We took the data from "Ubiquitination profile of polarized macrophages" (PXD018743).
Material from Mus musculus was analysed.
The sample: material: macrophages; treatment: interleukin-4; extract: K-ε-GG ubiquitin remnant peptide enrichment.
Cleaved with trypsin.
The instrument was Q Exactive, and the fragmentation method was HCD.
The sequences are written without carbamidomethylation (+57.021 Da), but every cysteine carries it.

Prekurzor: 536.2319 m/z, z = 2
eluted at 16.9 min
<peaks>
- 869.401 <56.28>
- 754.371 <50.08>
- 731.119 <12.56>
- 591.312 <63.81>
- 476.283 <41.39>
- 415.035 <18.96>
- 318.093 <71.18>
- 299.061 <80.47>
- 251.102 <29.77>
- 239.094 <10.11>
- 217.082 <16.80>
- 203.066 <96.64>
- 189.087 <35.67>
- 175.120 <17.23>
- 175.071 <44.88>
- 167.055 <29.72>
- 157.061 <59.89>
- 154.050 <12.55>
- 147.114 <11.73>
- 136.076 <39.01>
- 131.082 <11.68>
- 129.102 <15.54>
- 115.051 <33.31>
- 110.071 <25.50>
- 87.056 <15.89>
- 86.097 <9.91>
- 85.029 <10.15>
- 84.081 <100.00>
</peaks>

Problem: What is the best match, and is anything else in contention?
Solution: SDDYDSK[+114.0429]K [98%]

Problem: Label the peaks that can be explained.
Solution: imm. K-NH3 (84.081), b2 (203.066), b3 (318.093), y4 (591.312), y6 (869.401), y5 (754.371), a2 (175.071), y3 (476.283), imm. Y (136.076), y1-H2O (129.102), y1 (147.114)